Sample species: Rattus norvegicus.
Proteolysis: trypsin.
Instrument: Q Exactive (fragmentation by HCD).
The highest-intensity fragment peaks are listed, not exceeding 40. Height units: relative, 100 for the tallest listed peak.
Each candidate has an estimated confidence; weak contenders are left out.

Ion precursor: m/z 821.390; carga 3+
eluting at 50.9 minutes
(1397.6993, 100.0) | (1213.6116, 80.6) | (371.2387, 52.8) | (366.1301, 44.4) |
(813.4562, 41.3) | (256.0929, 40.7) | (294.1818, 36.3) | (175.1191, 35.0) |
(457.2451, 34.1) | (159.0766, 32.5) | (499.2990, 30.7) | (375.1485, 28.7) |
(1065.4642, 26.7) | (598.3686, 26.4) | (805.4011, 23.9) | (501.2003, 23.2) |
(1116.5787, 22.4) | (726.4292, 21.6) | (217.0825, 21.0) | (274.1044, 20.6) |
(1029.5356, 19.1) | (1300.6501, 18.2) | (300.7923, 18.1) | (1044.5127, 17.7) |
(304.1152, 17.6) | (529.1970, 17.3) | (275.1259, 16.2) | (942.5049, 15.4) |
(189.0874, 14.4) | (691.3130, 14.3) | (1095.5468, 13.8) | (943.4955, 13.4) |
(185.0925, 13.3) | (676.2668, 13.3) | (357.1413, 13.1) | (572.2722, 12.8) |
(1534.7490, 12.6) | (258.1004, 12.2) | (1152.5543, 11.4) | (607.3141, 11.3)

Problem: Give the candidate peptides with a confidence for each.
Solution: ASDTSDTLHHPSPSSESQVQPVR
Match confidence: very high, 99%
Other possibilities: none in contention

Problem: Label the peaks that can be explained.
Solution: b2 = 159.08; y1 = 175.12; internal PS = 185.09; internal TS = 189.09; internal DT = 217.08; b3-H2O = 256.09; b3 = 274.10; internal HH = 275.13; internal SDT = 304.12; b4-H2O = 357.14; y3 = 371.24; b4 = 375.15; y4 = 499.30; y5 = 598.37; y11++ = 607.31; y6 = 726.43; y7 = 813.46; y8 = 942.50; y17++ = 943.50; y9 = 1029.54; y19++ = 1044.51; b10 = 1065.46; y10 = 1116.58; y21++ = 1152.55; y11 = 1213.61; y12 = 1300.65; y13 = 1397.70; y14 = 1534.75

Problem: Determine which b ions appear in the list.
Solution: b2, b3, b4 and b10.